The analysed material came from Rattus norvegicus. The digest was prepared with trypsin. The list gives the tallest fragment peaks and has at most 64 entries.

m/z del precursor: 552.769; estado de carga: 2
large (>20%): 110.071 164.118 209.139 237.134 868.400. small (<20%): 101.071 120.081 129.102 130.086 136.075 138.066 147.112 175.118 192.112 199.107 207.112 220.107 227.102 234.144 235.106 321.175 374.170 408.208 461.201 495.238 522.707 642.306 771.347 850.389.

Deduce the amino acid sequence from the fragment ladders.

The precursor sits at m/z 552.769 with charge 2+, so the neutral mass is 1103.523 Da.

y ladder (C-terminus first), start = water + proton (19.018):
y1 147.112: +128.094 = K
y2 234.144: +87.032 = S
y3 321.175: +87.031 = S
y4 408.208: +87.033 = S
y5 495.238: +87.030 = S
y6 642.306: +147.068 = F
y7 771.347: +129.041 = E
y8 868.400: +97.053 = P
Gap from the last y ion to MH+: 236.13 = a gap that fits H + V (order open)

Combined: (236.13 Da)PEFSSSSK. These steps give only the mass of each gap.

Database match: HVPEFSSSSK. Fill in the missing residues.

HV accounts for the 236.13 gap (calc. 236.127).
Whole peptide: calculated 1103.525 Da, measured 1103.523.

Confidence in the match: secure
Peak assignments:
209.139 → a2+
110.071 → immonium H
237.134 → b2+
868.400 → y8+
120.081 → immonium F
227.102 → internal-PE
129.102 → y1-H2O+
642.306 → y6+
495.238 → y5+
147.112 → y1+
374.170 → internal-PEF
199.107 → internal-PE-CO
408.208 → y4+
234.144 → y2+
130.086 → y1-NH3+
321.175 → y3+
771.347 → y7+
850.389 → y8-H2O+
207.112 → internal-FS-CO
461.201 → internal-PEFS
235.106 → internal-FS